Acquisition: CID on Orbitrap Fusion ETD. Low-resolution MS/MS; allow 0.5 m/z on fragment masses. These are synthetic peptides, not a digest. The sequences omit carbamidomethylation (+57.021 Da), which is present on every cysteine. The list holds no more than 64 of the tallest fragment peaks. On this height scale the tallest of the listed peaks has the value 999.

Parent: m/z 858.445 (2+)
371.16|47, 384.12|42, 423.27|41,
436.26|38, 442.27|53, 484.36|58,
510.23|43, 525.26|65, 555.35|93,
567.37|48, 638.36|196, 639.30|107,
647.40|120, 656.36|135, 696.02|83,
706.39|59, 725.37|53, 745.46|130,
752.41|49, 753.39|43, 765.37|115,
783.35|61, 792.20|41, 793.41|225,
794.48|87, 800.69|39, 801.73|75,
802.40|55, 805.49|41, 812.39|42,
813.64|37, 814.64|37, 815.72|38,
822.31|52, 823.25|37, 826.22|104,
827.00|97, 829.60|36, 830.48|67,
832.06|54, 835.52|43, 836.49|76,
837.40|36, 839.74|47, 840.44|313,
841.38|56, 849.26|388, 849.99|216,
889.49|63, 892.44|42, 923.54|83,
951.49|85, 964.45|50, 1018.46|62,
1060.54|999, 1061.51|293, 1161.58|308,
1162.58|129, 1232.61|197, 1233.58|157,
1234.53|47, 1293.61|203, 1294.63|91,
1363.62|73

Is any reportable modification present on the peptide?
No, nothing to report.

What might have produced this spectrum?
LPAAMATPAVSGSNSVSR
Assignment confidence: 99%

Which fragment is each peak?
706.39 (y7), 793.41 (y8), 892.44 (y9), 1060.54 (y11), 1161.58 (y12), 1232.61 (y13), 1363.62 (y14), 484.36 (b5), 555.35 (b6), 656.36 (b7), 923.54 (b10), 638.36 (b7-H2O), 725.37 (a8), 849.26 (prec-H2O²⁺), 639.30 (b7-H2O iso1), 794.48 (y8 iso1), 1061.51 (y11 iso1), 1162.58 (y12 iso1), 1233.58 (y13 iso1)

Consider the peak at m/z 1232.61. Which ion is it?
It is y13 at m/z 1232.61: the last 13 residues (ATPAVSGSNSVSR), charge 1+.